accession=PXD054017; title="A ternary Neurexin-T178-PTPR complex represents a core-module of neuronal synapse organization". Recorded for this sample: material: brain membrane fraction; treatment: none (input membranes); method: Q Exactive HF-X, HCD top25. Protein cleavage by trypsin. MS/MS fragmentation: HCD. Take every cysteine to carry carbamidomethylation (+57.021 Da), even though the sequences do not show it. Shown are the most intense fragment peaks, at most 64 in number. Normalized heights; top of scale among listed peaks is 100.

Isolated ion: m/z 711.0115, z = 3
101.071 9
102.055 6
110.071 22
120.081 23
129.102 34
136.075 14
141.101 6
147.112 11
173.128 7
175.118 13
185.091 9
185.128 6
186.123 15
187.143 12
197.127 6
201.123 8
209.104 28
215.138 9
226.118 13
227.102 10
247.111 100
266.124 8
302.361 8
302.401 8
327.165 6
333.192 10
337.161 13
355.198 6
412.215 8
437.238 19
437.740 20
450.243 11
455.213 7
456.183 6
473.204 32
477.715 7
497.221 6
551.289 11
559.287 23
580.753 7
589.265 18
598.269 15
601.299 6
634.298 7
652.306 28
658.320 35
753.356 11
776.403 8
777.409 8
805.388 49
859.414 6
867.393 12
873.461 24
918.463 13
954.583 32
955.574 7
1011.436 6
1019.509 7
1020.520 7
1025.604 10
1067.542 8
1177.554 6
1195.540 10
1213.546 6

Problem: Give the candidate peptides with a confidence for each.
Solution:
1. AHGALTSDNSGTTLFGKPEPM: 0.99

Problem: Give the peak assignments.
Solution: 247.111 = y2 +PM | 473.204 = y4 +PE | 601.299 = y5 +K | 658.320 = y6 +G | 805.388 = y7 +F | 918.463 = y8 +L | 1019.509 = y9 +T | 209.104 = b2 +AH | 266.124 = b3 +G | 337.161 = b4 +A | 450.243 = b5 +L | 551.289 = b6 +T | 753.356 = b8 +SD | 867.393 = b9 +N | 477.715 = b10 2+ +S | 1011.436 = b11 +G | 1213.546 = b13 +TT | 497.221 = b11-H2O 2+ | 1195.540 = b13-H2O | 598.269 = b13-H2O 2+ | 185.128 = internal AL | 186.123 = internal GK | 187.143 = internal LT-CO | 197.127 = internal LT-H2O | 215.138 = internal LT | 227.102 = internal PE | 333.192 = internal FGK | 355.198 = internal KPE | 412.215 = internal GKPE | 102.055 = immonium E | 110.071 = immonium H | 120.081 = immonium F | 1020.520 = y9 M+1

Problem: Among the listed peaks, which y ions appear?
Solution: y2, y4, y5, y6, y7, y8 and y9.

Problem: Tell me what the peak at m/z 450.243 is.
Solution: The peak at m/z 450.243 is the ion b5, which here means the first 5 residues (AHGAL), charge 1+.

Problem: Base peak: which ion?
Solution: At m/z 247.111 the ion is y2, which denotes the last 2 residues (PM), charge 1+.

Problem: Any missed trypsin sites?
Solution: It has none.